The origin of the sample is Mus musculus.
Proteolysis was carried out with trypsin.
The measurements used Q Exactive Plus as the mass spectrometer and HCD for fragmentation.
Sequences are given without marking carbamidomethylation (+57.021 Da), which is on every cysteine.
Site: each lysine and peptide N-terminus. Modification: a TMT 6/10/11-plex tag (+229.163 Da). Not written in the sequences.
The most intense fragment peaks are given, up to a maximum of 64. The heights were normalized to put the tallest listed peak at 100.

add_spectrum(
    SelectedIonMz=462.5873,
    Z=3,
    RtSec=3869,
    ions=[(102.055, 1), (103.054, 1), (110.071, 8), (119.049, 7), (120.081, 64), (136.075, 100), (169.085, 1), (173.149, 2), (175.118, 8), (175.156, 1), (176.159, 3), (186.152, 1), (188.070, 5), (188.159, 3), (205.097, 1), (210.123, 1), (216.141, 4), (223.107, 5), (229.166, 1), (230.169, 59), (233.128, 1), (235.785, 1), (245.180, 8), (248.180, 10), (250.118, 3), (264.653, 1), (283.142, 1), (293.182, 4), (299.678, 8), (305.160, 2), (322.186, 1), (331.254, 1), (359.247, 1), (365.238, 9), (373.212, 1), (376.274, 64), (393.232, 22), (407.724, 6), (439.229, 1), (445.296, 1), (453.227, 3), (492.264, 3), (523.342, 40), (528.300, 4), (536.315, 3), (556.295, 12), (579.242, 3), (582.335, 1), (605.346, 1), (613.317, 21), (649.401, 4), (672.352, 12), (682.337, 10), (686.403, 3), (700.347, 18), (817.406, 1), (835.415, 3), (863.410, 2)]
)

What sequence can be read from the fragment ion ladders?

The precursor is at m/z 462.5873, its charge is 3+, and its neutral mass is 1384.740 Da.

Reading the y ions from the C-terminus, with water plus a proton (19.018) as the start:
y1 376.274: +357.256 = K(+229.16)
y2 523.342: +147.068 = F
y3 686.403: +163.061 = Y
Between the last y ion and the whole peptide (MH+): 699.34 = residues not identified by this step

The b ladder begins at 1.007 (a proton) and is read from the N-terminus:
b1 393.232: +392.225 = Y with the terminal +229.16
b2 556.295: +163.063 = Y
b3 613.317: +57.022 = G
b4 700.347: +87.030 = S
b5 863.410: +163.063 = Y
Delta (MH+ - H2O - last b): 504.33 = a mass that would fit F + K(+229.16)

The match is YYGSYFK (calculated mass 1384.743 Da).

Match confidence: 99%
Identified fragments: 120.081: imm. F; 136.075: imm. Y; 230.169: whole tag; 359.247: y1-NH3; 365.238: a1; 376.274: y1; 393.232: b1; 523.342: y2; 528.300: a2; 556.295: b2; 613.317: b3; 672.352: a4; 682.337: b4-H2O; 686.403: y3; 700.347: b4; 835.415: a5; 863.410: b5